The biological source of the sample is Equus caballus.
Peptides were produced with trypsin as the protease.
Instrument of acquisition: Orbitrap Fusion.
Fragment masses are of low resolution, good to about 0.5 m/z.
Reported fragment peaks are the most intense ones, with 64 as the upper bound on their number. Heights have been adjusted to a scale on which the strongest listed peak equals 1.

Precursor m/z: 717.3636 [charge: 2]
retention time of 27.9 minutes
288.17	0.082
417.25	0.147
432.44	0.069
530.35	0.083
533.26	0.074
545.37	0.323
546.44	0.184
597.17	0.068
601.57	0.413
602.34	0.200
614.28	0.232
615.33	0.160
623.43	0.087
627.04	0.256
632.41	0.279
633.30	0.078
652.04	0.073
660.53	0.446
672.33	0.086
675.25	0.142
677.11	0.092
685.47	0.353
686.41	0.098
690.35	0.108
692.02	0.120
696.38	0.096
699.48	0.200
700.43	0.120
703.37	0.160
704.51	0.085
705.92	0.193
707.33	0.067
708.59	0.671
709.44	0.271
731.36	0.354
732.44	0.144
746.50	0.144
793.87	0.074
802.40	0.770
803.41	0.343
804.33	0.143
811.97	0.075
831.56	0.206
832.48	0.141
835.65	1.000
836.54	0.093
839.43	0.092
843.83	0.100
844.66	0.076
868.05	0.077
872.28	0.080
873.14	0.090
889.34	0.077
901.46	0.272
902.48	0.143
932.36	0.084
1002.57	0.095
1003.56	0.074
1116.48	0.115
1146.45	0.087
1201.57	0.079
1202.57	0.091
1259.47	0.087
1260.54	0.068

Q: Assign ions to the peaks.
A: 288.17 is y2 | 417.25 is y3 | 533.26 is b5 | 545.37 is y4 | 614.28 is b6-H2O | 632.41 is b6 or y10++ | 652.04 is y11-H2O++ | 703.37 is b7 | 704.51 is b7 13C | 708.59 is precursor-H2O++ | 731.36 is y5 | 732.44 is y5 13C | 802.40 is y6 | 803.41 is y6 13C | 889.34 is b8 | 901.46 is y7 | 902.48 is y7 13C | 1002.57 is y8 | 1003.56 is y8 13C | 1116.48 is y9 | 1146.45 is b10 | 1259.47 is b11 | 1260.54 is b11 13C

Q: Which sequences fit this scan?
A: LGM[Oxidation]NTVAWQEIR [0.99]

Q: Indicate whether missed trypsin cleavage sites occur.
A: No, none.

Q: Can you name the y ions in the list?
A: y2, y3, y4, y5, y6, y7, y8 and y9.